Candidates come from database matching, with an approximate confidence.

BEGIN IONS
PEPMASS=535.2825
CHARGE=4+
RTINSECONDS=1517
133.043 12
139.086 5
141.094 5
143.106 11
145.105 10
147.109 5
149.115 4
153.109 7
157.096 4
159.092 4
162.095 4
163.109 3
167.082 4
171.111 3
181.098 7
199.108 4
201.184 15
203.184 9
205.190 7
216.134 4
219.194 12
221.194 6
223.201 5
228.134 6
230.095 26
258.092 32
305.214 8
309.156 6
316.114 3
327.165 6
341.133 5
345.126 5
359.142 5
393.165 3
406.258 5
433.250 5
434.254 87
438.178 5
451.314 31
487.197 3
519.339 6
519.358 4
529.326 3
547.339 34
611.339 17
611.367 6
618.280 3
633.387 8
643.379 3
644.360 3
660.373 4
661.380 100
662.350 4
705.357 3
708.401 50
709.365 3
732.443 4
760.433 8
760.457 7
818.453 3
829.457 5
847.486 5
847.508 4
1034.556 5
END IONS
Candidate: [iTRAQ8plex]-ELNVSPC[Carbamidomethyl]PTQPC[Carbamidomethyl]K[iTRAQ8plex] [very strong, 99%]
Calculated monoisotopic mass: 2137.1121 Da | Precursor mass error: -5.2 ppm | Share of listed intensity explained: 62% | Backbone bonds with an ion: 9 of 12 | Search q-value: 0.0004 | Source protein: NPC intracellular cholesterol transporter 2 (NPC2, M3X1L5) | Organism: Felis catus | Order not shown by the fragments: P6-C7, P8-Q10
Fragment annotation:
y1: 451.31
y2: 611.34
y3: 708.40
y6: 1034.56
b1: 434.25
b2: 547.34
b3: 661.38
b4: 760.46
b5: 847.49
b2-H2O: 529.33
b3-H2O: 643.38
b3-NH3: 644.36
b5-H2O: 829.46
a1: 406.26
a2: 519.34
a3: 633.39
int PT-CO: 171.11
int PT-H2O: 181.10
int PT: 199.11
int LN: 228.13
int PTQ-H2O: 309.16
int PTQ: 327.17
int C[Carbamidomethyl]PTQ: 487.20
immonium C(cam): 133.04
tag ion: 305.21

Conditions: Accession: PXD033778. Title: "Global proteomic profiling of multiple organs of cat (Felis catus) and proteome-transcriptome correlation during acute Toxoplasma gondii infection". Species sampled: Felis catus. Conditions of this sample: time: 7 days post-infection. The protease used was trypsin. The mass spectrometer was TripleTOF 5600.